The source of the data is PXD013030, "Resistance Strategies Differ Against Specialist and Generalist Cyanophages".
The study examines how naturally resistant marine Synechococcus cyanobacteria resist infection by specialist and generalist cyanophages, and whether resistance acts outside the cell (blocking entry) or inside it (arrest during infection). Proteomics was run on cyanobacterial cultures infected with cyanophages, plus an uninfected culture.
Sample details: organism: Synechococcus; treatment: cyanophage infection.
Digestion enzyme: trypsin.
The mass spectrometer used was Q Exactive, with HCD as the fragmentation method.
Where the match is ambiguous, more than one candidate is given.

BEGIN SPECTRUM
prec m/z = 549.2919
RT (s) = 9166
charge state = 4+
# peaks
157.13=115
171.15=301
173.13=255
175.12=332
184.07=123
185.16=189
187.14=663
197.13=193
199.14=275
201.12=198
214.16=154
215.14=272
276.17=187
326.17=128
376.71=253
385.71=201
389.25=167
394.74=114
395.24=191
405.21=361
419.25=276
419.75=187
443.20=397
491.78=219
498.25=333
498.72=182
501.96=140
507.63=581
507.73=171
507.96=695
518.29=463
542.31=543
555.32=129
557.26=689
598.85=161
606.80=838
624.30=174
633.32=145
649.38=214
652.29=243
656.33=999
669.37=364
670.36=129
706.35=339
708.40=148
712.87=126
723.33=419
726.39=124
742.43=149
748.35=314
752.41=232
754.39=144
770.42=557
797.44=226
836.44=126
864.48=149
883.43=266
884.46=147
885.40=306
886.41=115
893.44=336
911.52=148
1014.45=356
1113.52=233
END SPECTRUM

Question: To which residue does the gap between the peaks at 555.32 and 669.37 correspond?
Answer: The spacing of 114.05 matches asparagine (N), whose residue mass is 114.04.

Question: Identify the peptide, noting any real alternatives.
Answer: LRDLGNTLVVVEHDEDTIR
Est. probability: 0.98

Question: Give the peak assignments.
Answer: {"VV-28 internal": 171.15, "y1": 175.12, "TL-28 internal": 187.14, "TL-18 internal": 197.13, "VV internal": 199.14, "TL internal": 215.14, "b7-18^2+": 376.71, "b7^2+": 385.71, "y3": 389.25, "y7^2+": 443.20, "b9^2+": 491.78, "y8-18^2+": 498.72, "y8^2+": 507.73, "b5": 555.32, "y9^2+": 557.26, "y10^2+": 606.80, "y5": 633.32, "y11^2+": 656.33, "b6": 669.37, "y12^2+": 712.87, "y6": 748.35, "b7-18": 752.41, "y13-18^2+": 754.39, "b7": 770.42, "y7": 885.40, "y8": 1014.45, "y9": 1113.52}

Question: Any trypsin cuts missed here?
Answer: Total missed: 1 (after R2).

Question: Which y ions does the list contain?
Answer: y1, y3, y5, y6, y7, y8, y9, y10, y11 and y12.

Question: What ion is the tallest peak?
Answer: m/z 656.33 is due to y11^2+, that is, the last 11 residues (VVVEHDEDTIR), charge 2+.